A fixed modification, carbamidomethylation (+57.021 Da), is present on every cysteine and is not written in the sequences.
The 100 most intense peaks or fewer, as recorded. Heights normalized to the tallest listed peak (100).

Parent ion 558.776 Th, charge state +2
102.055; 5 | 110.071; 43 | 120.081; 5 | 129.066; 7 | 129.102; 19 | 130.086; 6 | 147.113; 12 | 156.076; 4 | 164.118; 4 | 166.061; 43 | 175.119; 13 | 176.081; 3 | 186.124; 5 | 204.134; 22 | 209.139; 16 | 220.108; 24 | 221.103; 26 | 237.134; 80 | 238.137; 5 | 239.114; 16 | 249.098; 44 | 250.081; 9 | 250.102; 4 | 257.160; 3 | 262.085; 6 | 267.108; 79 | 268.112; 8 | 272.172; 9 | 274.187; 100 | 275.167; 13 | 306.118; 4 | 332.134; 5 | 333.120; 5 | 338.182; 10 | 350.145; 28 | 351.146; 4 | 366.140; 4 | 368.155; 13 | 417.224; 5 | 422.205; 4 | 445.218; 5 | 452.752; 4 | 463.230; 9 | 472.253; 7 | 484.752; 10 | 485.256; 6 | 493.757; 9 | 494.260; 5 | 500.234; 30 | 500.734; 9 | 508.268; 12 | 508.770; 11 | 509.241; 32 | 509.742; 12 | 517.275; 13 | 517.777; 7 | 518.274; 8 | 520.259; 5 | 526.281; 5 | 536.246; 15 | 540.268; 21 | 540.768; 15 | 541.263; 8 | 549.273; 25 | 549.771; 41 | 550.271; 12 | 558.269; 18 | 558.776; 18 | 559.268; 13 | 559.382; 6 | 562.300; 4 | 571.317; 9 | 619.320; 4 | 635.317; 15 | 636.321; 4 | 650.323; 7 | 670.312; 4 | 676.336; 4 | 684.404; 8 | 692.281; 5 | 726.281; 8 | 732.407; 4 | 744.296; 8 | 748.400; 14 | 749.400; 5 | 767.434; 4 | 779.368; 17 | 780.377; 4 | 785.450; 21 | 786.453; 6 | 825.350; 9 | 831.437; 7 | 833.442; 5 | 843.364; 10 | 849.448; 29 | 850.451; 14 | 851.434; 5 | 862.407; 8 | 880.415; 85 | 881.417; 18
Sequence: VHTENFDVR
P(correct): 0.95
Modified residues: none; Calculated monoisotopic mass: 1115.5360 Da; Explained intensity: 41%; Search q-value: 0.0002; Neutral mass: 1115.537 Da
Peaks accounted for:
- y2+, 274.187
- y7+, 880.415
- b2+, 237.134
- H immonium, 110.071
- parent-H2O++, 549.771
- y8++, 509.241
- y8-H2O++, 500.234
- y7+ iso1, 881.417
- parent++, 558.776
- y6+, 779.368
- a2+, 209.139
- y1+, 175.119
- y8++ iso1, 509.742
- parent-H2O++ iso1, 550.271
- b3+, 338.182
- b7+, 843.364
- b7-H2O+, 825.350
- y8-H2O++ iso1, 500.734
- y7-H2O+, 862.407
- y4-H2O+, 518.274
- y5+, 650.323
- b2+ iso1, 238.137
- F immonium, 120.081
- E immonium, 102.055
- y6+ iso1, 780.377
- y2-NH3+, 257.160
Apparently also in the isolation window: EHTLVNM(ox)AGK [z=2] - y1+ 147.113, y2+ 204.134, b2+ 267.108, b3+ 368.155, y4+ 422.205, y5+ 536.246, y6+ 635.317, y7+ 748.400, y8+ 849.448

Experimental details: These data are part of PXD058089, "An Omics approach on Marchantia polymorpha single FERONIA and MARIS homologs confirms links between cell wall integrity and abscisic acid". The sample material stems from Marchantia polymorpha. The sample: run type: fraction series; material: thallus with rhizoids; pooled conditions: Tak-1, Tak-2, Mpfer-1, Mpmri-1; extract: strong cation exchange fractionation; fraction: SCX fraction 8. Enzyme: trypsin. Peptides were fragmented with HCD and the spectra were recorded on Q Exactive Plus.